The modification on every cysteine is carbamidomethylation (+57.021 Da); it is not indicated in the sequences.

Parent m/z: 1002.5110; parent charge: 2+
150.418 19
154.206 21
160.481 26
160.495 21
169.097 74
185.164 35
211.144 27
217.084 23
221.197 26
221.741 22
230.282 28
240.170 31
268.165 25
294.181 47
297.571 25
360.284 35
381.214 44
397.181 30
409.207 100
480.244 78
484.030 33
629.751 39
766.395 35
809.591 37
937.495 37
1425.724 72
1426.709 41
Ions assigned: 268.165 -> internal PAV; 294.181 -> y2; 381.214 -> a4; 409.207 -> b4; 480.244 -> b5; 766.395 -> y6
First choice: (pyro)-QSLPAVSEVTKDTLEEFK 0.85 / another sequence or form 0.15
Chemical formula: C89H142N20O32 | Calculated monoisotopic mass: 2003.0099 Da | Precursor mass error: -1.2 ppm | Share of listed intensity explained: 32% | Bond coverage: 4 of 17 | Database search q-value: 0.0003

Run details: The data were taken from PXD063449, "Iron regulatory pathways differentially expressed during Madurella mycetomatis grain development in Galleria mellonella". The sample was sourced from Madurella mycetomatis. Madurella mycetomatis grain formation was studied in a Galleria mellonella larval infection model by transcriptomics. Sample details: strain: MM55; material: mycelia; treatment: iron limitation; time: 7 days; medium: iron-deplete yeast nitrogen base with glucose and glutamine, pH 6.5; extract: SDS lysate, FASP tryptic digest. Enzymatic digestion was performed using trypsin. Setup: Q Exactive, HCD.